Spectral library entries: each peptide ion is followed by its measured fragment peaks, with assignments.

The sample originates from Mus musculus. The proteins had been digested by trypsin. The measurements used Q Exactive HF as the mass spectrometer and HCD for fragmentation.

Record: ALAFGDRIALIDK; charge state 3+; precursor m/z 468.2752
```text
101.071 Th, 2
102.055 Th, 3
104.053 Th, 10
110.072 Th, 8
120.081 Th, 30 imm(F)
129.102 Th, 28 y1-H2O
130.086 Th, 20 y1-NH3
136.076 Th, 7
143.118 Th, 2
145.098 Th, 2
147.113 Th, 39 y1
147.126 Th, 2
156.077 Th, 2
157.134 Th, 100 a2
159.092 Th, 3
159.113 Th, 5
185.129 Th, 42 b2
185.165 Th, 14
189.069 Th, 2
191.118 Th, 11 AF-CO internal
197.128 Th, 2
199.181 Th, 8 LI-CO internal
219.114 Th, 3 AF internal
226.119 Th, 5
227.175 Th, 6 LI internal
243.134 Th, 2
244.129 Th, 6 y2-H2O
256.164 Th, 4 b3
260.197 Th, 7
261.157 Th, 2
262.140 Th, 35 y2
318.111 Th, 5
375.225 Th, 8 y3
398.186 Th, 2
414.771 Th, 2 y7++
422.737 Th, 2 b8++
500.794 Th, 13 y9++
506.310 Th, 7
545.265 Th, 2
559.344 Th, 2 y5
574.327 Th, 28 y10++
596.829 Th, 2
609.847 Th, 83 y11++
619.399 Th, 6
660.351 Th, 8
666.387 Th, 5 y12++
731.382 Th, 8 b7
739.447 Th, 2
748.445 Th, 8
751.433 Th, 11
773.435 Th, 4
805.458 Th, 18
816.474 Th, 5 a8
844.470 Th, 22 b8
854.471 Th, 6
879.486 Th, 5
886.518 Th, 5
929.552 Th, 10
957.554 Th, 19
992.582 Th, 2
1000.585 Th, 5 y9
1001.556 Th, 8
1002.543 Th, 2
1072.578 Th, 18
```
Estimated confidence: 99%

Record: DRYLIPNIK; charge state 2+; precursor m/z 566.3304
```text
101.071 Th, 7
102.055 Th, 7
104.053 Th, 5
110.072 Th, 22
120.081 Th, 11
129.103 Th, 48 y1-H2O
130.086 Th, 38 y1-NH3
136.076 Th, 18 imm(Y)
143.118 Th, 11
147.113 Th, 66 y1
157.134 Th, 7
159.091 Th, 9
171.113 Th, 22
173.129 Th, 5
185.165 Th, 16
201.123 Th, 8
204.134 Th, 12
212.103 Th, 33 PN internal
213.160 Th, 5
213.302 Th, 7
228.135 Th, 8 NI internal
255.109 Th, 13 b2-NH3
260.197 Th, 27 y2
272.134 Th, 5 b2
273.120 Th, 6
297.193 Th, 4
315.165 Th, 9
325.187 Th, 11 IPN internal
333.178 Th, 7
372.189 Th, 5
374.242 Th, 6 y3
379.712 Th, 8 b6++
386.205 Th, 4
418.174 Th, 5 b3-NH3
446.262 Th, 7
454.268 Th, 11 y4-NH3
471.293 Th, 38 y4
485.272 Th, 5
493.794 Th, 5
508.819 Th, 27 y8++
531.259 Th, 4 b4-NH3
533.293 Th, 22
538.299 Th, 5
546.345 Th, 5 RYLI internal
548.286 Th, 17 b4
557.818 Th, 7 prec-NH3++
633.373 Th, 27 a5
646.380 Th, 29
661.368 Th, 100 b5
745.445 Th, 18
746.458 Th, 5
757.439 Th, 6
816.489 Th, 11
844.470 Th, 9 a7
846.442 Th, 22
847.432 Th, 8
860.525 Th, 4 y7
872.463 Th, 94 b7
903.518 Th, 5
957.552 Th, 36 a8
960.537 Th, 17
985.554 Th, 15 b8
1003.560 Th, 5
1017.557 Th, 25
```
Estimated confidence: 99%

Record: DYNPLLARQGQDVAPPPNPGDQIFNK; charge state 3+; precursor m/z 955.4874
```text
120.081 Th, 4 imm(F)
126.055 Th, 6
129.102 Th, 8 y1-H2O
136.076 Th, 10 imm(Y)
147.113 Th, 7 y1
159.091 Th, 9
187.087 Th, 5
212.102 Th, 5 NP internal
218.150 Th, 4
230.129 Th, 6
251.103 Th, 12 a2
258.124 Th, 9
261.156 Th, 6 y2
279.097 Th, 11 b2
372.166 Th, 7
393.140 Th, 7 b3
406.209 Th, 7 PPPN internal
408.224 Th, 5 y3
419.707 Th, 10
463.223 Th, 5
465.161 Th, 5
490.272 Th, 5
547.294 Th, 4
565.287 Th, 7 y10++
613.813 Th, 42 y11++
649.370 Th, 5 y5
656.311 Th, 5
662.339 Th, 100 y12++
670.317 Th, 6
675.311 Th, 6
686.335 Th, 4 b12++
697.860 Th, 4 y13++
755.375 Th, 4
771.394 Th, 4 b14++
820.405 Th, 5
821.394 Th, 4
826.421 Th, 6
838.406 Th, 31
916.456 Th, 5
918.468 Th, 18 y8
925.439 Th, 18
979.533 Th, 8
1032.511 Th, 6 y9
1038.521 Th, 8
1063.517 Th, 4
1078.609 Th, 4
1118.536 Th, 4
1129.564 Th, 19 y10
1149.640 Th, 9
1153.551 Th, 6
1175.556 Th, 6
1190.538 Th, 4
1224.587 Th, 5
1226.617 Th, 27 y11
1236.656 Th, 5 y23++
1237.153 Th, 8 y23++ 13C
1323.673 Th, 45 y12
1339.612 Th, 5
1361.648 Th, 7
1371.672 Th, 9 b12
1394.711 Th, 5 y13
1470.731 Th, 7 b13
1513.784 Th, 11 a14
1541.775 Th, 48 b14
```
Estimated confidence: 99%